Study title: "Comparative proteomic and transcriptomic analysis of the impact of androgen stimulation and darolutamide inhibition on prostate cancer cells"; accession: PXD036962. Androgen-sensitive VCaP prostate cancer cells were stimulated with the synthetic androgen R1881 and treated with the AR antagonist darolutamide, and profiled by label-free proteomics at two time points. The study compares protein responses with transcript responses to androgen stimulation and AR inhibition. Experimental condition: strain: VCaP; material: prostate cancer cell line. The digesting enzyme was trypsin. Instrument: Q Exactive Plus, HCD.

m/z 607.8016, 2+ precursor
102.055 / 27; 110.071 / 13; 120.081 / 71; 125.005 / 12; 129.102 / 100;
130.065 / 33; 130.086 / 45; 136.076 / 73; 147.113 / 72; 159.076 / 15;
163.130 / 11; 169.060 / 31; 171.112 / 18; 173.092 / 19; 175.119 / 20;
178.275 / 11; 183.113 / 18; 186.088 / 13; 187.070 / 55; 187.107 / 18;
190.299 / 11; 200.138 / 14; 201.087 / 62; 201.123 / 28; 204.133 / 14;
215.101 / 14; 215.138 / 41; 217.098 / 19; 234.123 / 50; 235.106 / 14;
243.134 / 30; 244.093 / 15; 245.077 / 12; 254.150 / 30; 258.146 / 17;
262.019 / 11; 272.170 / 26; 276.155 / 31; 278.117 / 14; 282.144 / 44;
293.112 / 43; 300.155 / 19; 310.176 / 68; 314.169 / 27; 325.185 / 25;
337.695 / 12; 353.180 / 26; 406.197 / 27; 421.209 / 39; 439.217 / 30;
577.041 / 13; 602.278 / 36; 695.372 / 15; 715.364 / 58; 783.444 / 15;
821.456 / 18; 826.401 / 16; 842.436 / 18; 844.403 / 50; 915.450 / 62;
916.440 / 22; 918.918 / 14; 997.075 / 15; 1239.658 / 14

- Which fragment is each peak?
  * 147.11 = y1 +K
* 310.18 = y2 +Y
* 439.22 = y3 +E
* 602.28 = y4 +Y
* 715.36 = y5 +L
* 844.40 = y6 +E
* 915.45 = y7 +A
* 187.07 = b2 +EG
* 300.16 = b3 +L
* 129.10 = y1-18
* 130.09 = y1-17
* 421.21 = y3-18
* 826.40 = y6-18
* 169.06 = b2-18
* 282.14 = b3-18
* 353.18 = b4-18
* 102.06 = a1
* 159.08 = a2
* 171.11 = int. GL
* 173.09 = int. AE-28
* 201.09 = int. AE
* 215.14 = int. EL-28
* 243.13 = int. EL
* 293.11 = int. YE
* 314.17 = int. LAE
* 406.20 = int. ELY
* 136.08 = immonium Y

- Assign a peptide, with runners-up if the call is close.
  EGLAELYEYK 99%